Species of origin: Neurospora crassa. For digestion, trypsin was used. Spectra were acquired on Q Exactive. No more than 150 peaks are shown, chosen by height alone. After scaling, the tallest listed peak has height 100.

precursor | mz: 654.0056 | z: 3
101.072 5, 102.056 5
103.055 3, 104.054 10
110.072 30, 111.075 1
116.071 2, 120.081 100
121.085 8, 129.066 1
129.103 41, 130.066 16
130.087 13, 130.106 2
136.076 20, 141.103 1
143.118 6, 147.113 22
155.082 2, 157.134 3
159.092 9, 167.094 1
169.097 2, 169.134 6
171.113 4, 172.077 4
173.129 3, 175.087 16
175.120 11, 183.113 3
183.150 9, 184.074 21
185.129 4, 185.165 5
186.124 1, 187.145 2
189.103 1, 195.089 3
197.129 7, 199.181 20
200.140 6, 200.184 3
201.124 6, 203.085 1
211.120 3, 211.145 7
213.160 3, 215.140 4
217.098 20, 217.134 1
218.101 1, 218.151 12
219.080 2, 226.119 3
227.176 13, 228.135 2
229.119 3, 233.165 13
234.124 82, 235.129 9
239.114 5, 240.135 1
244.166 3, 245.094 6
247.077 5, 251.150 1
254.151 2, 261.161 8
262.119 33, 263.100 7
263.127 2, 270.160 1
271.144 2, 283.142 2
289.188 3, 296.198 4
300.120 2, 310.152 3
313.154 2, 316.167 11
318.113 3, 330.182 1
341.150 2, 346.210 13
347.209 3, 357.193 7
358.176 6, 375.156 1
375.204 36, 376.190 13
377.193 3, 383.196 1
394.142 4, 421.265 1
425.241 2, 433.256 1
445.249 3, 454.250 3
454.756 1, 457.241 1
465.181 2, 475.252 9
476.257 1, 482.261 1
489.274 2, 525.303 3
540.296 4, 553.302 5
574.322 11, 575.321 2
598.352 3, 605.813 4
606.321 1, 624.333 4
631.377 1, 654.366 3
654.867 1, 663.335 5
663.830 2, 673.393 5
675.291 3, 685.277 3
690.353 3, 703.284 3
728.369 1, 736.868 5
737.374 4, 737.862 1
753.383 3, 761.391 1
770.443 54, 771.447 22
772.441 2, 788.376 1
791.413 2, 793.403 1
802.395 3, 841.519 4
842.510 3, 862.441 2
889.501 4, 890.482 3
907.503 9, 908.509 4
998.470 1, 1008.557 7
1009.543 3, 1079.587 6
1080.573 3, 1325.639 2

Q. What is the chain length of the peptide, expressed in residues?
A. Its length is 18 residues.

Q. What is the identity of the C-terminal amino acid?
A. Lysine [K].

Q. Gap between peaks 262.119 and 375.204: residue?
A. The observed gap, 113.085, agrees with the residue mass of leucine or isoleucine (L/I), 113.084.

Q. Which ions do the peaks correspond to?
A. 101.072: int. GA-CO; 102.056: immonium E; 104.054: immonium M; 110.072: immonium H; 111.075: immonium H M+1; 120.081: immonium F; 121.085: immonium F M+1; 129.066: int. GA; 129.103: y1-H2O; 130.087: y1-NH3; 130.106: y1-H2O M+1; 147.113: y1; 169.134: int. PV-CO; 197.129: int. PV; 199.181: int. LL-CO; 200.140: y2-H2O; 200.184: int. LL-CO M+1; 201.124: y2-NH3; 203.085: int. MA; 211.120: int. TH-CO; 218.151: y2; 219.080: int. DM-CO; 227.176: int. LL; 229.119: int. VE; 233.165: int. FL-CO; 234.124: a2; 235.129: a2 M+1; 239.114: int. TH; 245.094: b2-NH3; 247.077: int. DM; 261.161: int. FL; 262.119: b2; 289.188: y3; 296.198: int. PVV; 310.152: int. ATH; 318.113: int. DMA; 346.210: y4; 347.209: a3; 357.193: b3-H2O; 358.176: b3-NH3; 375.204: b3; 376.190: int. LFD; 377.193: int. LFD M+1; 394.142: int. FDM; 425.241: int. PVVE; 433.256: int. HPVV; 445.249: y9-H2O++; 454.250: y9++; 454.756: y9++ M+1; 457.241: y5-H2O; 465.181: int. FDMA; 475.252: y5; 476.257: y5 M+1; 482.261: int. PVVEG; 489.274: int. LLFD; 540.296: y11++; 553.302: int. PVVEGA; 574.322: y6; 575.321: y6 M+1; 605.813: y12++; 663.335: y13++; 673.393: y7; 736.868: y14++; 737.374: y14++ M+1; 770.443: y8; 771.447: y8 M+1; 793.403: y15++; 889.501: y9-H2O; 890.482: y9-NH3; 907.503: y9; 908.509: y9 M+1; 1008.557: y10; 1079.587: y11

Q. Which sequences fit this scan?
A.
  NFLLFDMATHPVVEGAAK - confident, 99%

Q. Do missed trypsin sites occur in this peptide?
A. Zero missed sites.